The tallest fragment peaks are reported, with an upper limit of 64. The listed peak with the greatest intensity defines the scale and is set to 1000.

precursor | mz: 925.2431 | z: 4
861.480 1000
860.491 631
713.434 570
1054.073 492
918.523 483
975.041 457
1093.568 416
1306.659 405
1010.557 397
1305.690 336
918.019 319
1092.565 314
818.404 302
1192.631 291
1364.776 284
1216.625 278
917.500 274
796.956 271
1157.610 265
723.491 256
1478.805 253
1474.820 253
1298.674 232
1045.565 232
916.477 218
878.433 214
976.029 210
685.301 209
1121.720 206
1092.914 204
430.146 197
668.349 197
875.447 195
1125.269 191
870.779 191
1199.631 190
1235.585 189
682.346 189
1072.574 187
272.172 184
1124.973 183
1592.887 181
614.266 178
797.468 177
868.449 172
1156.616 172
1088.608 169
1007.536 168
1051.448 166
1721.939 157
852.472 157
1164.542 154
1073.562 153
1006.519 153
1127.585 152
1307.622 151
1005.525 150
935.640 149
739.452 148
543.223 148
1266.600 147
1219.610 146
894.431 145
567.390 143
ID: EVPPPPKETLPDSGFSANIEDINEADLVRPLLPK
Posterior probability: 90%
Mods: none
Calculated monoisotopic mass: 3696.9251 Da
Bond coverage: 16 of 33
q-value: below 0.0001
Taxon: Homo sapiens
Observed mass: 3696.943 Da
What each peak is: 567.390 y5 | 723.491 y6 | 739.452 y13++ | 796.956 y14++ | 852.472 y15-H2O++ | 861.480 y15++ | 870.779 y24+++ | 875.447 b17++ | 918.019 y16++ | 918.523 y16++ M+1 | 935.640 y8 | 975.041 y17++ | 1010.557 y18++ | 1045.565 y19-NH3++ | 1054.073 y19++ | 1088.608 b10 | 1092.565 y30+++ | 1121.720 y10 | 1127.585 y20++ | 1199.631 y22++ | 1305.690 y24++ | 1364.776 y12 | 1592.887 y14 | 1721.939 y15

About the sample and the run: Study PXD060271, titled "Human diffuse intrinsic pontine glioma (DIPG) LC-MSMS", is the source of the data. This sample is of Homo sapiens origin. Whole cell lysates pulled down with anti-Flag affinity gel; eluates run on SDS-PAGE, Coomassie-stained, all bands excised and in-gel digested; LC-MS/MS on Q Exactive HF; proteins searched against human UniProt at 1% FDR. The protein sample was treated with trypsin for digestion. Acquisition: HCD on Q Exactive HF.